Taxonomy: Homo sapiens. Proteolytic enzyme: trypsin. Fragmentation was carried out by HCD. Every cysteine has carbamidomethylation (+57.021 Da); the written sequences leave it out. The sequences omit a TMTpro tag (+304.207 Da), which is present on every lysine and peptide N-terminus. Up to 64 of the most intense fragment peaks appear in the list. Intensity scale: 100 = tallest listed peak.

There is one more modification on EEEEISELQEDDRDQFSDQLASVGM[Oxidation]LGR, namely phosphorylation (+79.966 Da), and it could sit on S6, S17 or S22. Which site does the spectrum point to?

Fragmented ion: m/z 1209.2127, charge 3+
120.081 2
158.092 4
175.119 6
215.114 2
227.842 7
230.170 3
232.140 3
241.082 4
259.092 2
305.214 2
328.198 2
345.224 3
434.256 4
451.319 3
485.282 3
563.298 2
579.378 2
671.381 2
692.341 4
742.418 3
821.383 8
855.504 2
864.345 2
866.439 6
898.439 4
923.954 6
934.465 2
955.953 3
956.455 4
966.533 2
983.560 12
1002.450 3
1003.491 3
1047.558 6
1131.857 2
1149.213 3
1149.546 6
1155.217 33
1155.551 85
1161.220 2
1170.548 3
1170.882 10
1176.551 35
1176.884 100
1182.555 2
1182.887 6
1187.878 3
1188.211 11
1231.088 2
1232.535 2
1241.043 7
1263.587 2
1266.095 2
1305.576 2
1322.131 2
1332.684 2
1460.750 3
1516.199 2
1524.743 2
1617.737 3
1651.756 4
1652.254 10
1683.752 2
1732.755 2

Site assignment: S6 (EEEEIS[Phospho]ELQEDDRDQFSDQLASVGM[Oxidation]LGR). y16^2+ at 898.439, y17^2+ at 955.953 and y14 at 1524.743 will fit S6 but will not fit S17. Placement on S6 fits y16^2+ at 898.439, y17^2+ at 955.953 and y10 at 1047.558; placement on S22 does not.

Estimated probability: 99%
Assigned peaks: 175.119 [y1], 232.140 [y2], 345.224 [y3], 1047.558 [y10], 1524.743 [y14], 898.439 [y16^2+], 955.953 [y17^2+], 434.256 [b1], 563.298 [b2], 692.341 [b3], 821.383 [b4], 934.465 [b5], 158.092 [y1-NH3], 215.114 [y2-NH3], 328.198 [y3-NH3], 485.282 [y5-CH4SO], 671.381 [y7-CH4SO], 742.418 [y8-CH4SO], 855.504 [y9-CH4SO], 983.560 [y10-CH4SO], 1332.684 [y13-CH4SO], 1460.750 [y14-CH4SO], 866.439 [y16-CH4SO^2+], 923.954 [y17-CH4SO^2+], 1003.491 [b6-H3PO4], 1617.737 [b11-H3PO4], 1732.755 [b12-H3PO4], 1002.450 [b14-H3PO4^2+], 1241.043 [b18-H3PO4^2+], 1176.551 [parent-H3PO4^3+], 1187.878 [parent-CH4SO^3+], 120.081 [imm. F], 305.214 [intact tag], 956.455 [y17^2+ isotope], 1176.884 [parent-H3PO4^3+ isotope], 1188.211 [parent-CH4SO^3+ isotope]